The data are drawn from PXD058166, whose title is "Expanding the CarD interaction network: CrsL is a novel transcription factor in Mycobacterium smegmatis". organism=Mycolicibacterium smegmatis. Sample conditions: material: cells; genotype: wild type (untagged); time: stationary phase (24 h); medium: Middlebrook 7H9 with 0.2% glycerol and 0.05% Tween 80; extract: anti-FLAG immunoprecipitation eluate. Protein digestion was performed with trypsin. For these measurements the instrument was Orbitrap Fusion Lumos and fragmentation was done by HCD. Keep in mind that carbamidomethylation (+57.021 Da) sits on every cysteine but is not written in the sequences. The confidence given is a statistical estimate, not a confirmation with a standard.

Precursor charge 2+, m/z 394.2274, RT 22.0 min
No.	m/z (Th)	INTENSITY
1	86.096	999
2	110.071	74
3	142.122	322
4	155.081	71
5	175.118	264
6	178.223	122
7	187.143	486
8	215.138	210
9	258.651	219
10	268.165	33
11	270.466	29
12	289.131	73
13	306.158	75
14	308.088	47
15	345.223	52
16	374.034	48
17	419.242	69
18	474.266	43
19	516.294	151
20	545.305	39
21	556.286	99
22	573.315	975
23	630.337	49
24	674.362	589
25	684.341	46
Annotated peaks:
mz,ion
175.118,y1
306.158,y2
419.242,y3
516.294,y4
258.651,y4++
573.315,y5
674.362,y6
215.138,b2
289.131,y2-NH3
556.286,y5-NH3
187.143,a2
155.081,internal-GP
268.165,internal-GPI
86.096,immonium L/I
Call: ITGPIMR (confidence 0.99)
Mods: none
Elemental formula: C34H62N10O9S
Monoisotopic mass: 786.4422 Da
Precursor mass error: -2.5 ppm
Intensity explained: 83%
Cleavages seen: 6 of 6
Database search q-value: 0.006
From protein: Acyltransferase family protein (MSMEG_6409, A0R634)
Position in protein: 78-84
Measured neutral mass: 786.440 Da
Residues whose order the peaks leave open: none